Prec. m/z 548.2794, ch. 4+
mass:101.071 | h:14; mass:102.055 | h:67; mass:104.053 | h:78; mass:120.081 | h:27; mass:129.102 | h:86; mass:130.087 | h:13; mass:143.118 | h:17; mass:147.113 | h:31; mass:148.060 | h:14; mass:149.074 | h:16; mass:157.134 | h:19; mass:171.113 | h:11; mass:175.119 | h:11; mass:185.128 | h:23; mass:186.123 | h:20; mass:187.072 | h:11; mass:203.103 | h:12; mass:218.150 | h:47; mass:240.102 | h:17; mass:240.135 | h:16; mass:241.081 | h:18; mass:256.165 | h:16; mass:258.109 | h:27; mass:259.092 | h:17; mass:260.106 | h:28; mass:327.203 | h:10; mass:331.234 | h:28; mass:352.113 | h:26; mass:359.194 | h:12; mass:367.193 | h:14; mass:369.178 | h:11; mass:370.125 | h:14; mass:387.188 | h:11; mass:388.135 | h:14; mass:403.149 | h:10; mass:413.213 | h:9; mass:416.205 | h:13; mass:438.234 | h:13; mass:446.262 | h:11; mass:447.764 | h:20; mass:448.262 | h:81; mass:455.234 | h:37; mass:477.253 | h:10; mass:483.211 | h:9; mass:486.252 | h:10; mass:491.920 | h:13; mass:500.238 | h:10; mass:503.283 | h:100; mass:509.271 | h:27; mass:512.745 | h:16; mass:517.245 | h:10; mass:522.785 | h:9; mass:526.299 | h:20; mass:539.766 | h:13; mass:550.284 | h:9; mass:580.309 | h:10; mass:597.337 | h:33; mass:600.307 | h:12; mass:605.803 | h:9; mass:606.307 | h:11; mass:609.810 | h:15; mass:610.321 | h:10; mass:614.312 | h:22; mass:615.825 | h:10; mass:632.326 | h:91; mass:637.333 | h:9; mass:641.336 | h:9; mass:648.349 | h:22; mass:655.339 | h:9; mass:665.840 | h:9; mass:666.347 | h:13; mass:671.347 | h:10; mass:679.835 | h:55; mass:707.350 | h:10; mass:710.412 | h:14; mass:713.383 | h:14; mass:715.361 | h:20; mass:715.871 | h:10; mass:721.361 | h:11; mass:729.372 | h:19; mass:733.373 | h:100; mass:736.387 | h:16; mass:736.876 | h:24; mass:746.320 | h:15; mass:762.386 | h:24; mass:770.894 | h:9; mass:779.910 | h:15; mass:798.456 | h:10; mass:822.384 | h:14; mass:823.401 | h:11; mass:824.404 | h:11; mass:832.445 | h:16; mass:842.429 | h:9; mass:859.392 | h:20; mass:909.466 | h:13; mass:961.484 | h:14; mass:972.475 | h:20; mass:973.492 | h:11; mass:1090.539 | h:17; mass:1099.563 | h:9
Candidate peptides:
1) MQKEDGGLLKEEVTEGDIAK (confidence 0.99)
Formula: C92H156N24O35S | Calculated mass: 2189.0886 Da | Error: -0.0 ppm | Explained intensity: 54% | Bonds covered: 15 of 19 | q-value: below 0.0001 | Species: Akkermansia muciniphila | Measured neutral mass: 2189.088 Da
Fragment assignments: 147.113 [y1] | 218.150 [y2] | 331.234 [y3] | 446.262 [y4] | 503.283 [y5] | 632.326 [y6] | 733.373 [y7] | 367.193 [y7^2+] | 832.445 [y8] | 961.484 [y9] | 1090.539 [y10] | 609.810 [y11^2+] | 260.106 [b2] | 517.245 [b4] | 746.320 [b7] | 859.392 [b8] | 972.475 [b9] | 679.835 [b12^2+] | 729.372 [b13^2+] | 129.102 [y1-18] | 130.087 [y1-17] | 486.252 [y5-17] | 614.312 [y6-18] | 715.361 [y7-18] | 606.307 [b11-18^2+] | 770.894 [b14-18^2+] | 143.118 [GL-28 internal] | 157.134 [IA-28 internal] | 171.113 [GL internal] | 185.128 [IA internal] | 187.072 [EG internal] | 241.081 [EE-18 internal] | 259.092 [EE internal] | 369.178 [KEE-18 internal] | 387.188 [KEE internal] | 403.149 [TEGD internal] | 101.071 [immonium Q] | 102.055 [immonium E] | 104.053 [immonium M]

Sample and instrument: The sample derives from Akkermansia muciniphila ATCC BAA-835. Recorded for this sample: strain: MucT (ATCC BAA-835); material: cells; medium: basal medium; treatment: vehicle control; time: 21 h. Proteins were proteolysed with trypsin. Instrument: Orbitrap Exploris 480; fragmentation: HCD.